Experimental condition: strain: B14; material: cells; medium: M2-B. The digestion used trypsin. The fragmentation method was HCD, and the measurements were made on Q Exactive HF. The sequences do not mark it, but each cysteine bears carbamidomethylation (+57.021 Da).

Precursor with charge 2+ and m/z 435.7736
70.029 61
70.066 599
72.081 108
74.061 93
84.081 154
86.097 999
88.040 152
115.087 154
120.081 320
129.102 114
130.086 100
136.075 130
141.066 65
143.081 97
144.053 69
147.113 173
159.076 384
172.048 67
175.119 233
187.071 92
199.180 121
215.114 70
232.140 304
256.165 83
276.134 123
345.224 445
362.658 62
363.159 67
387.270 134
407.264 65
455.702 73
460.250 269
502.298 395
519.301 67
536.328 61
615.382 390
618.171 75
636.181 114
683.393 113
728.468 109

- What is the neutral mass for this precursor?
  By the relation M = (m/z − 1.00728) × 2, M is 869.533 Da.

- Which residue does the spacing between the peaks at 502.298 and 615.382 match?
  With a residue mass of 113.084, leucine or isoleucine (L/I) matches the gap of 113.084.

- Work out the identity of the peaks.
  y1 175.119
y3 387.270
y4 502.298
y5 615.382
y6 728.468
b2 143.081
b3 256.165
a2 115.087
imm. V 72.081
imm. L/I 86.097
imm. D 88.040

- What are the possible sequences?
  #1 AAIIDVLR, probability 0.99

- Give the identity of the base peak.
  The ion imm. L/I accounts for m/z 86.097: the immonium ion of leucine or isoleucine.

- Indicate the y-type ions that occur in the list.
  y1, y3, y4, y5 and y6.